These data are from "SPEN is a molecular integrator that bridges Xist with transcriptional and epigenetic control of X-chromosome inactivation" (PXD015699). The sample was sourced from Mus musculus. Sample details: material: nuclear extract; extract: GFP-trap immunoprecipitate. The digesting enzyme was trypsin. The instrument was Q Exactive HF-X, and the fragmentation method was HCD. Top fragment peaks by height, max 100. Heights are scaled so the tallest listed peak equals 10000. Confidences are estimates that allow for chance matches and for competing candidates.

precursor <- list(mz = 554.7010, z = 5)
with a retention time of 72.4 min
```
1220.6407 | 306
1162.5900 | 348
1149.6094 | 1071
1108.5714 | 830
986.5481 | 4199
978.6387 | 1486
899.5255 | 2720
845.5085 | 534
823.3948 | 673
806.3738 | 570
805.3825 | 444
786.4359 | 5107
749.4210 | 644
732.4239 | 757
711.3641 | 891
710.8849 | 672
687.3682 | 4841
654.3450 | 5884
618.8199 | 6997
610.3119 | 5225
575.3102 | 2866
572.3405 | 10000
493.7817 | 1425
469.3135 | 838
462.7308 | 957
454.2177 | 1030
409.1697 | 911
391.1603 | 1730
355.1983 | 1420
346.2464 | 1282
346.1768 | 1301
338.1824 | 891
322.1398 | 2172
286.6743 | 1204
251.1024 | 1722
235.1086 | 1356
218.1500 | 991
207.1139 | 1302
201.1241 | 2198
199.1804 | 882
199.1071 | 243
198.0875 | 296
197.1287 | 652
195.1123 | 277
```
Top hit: QNSKDIHTLAQLISAYSLVDPEKAK
Match confidence: 99%
Next best: none in contention
Elemental formula: C122H201N33O40 | Intensity explained: 86% | Backbone bonds with an ion: 15 of 24 | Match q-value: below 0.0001 | Source protein: Signal recognition particle subunit SRP72 (Srp72, F8VQC1) | Stretches of unproven order: Q1-H7, L9-A10, P21-E22, A24-K25
Identified fragments: 218.15: y2+; 346.25: y3+; 572.34: y5+; 286.67: y5++; 687.37: y6+; 786.44: y7+; 899.53: y8+; 986.55: y9+; 493.78: y9++; 1149.61: y10+; 575.31: y10++; 1220.64: y11+; 654.35: y12++; 710.88: y13++; 823.39: b7+; 462.73: b8++; 1108.57: b10+; 618.82: b11++; 201.12: y2-NH3+; 805.38: b7-H2O+; 806.37: b7-NH3+; 454.22: b8-NH3++; 610.31: b11-NH3++; 207.11: int AY-CO; 235.11: int AY; 251.10: int YS; 322.14: int SAY; 355.20: int PEK; 409.17: int SAYS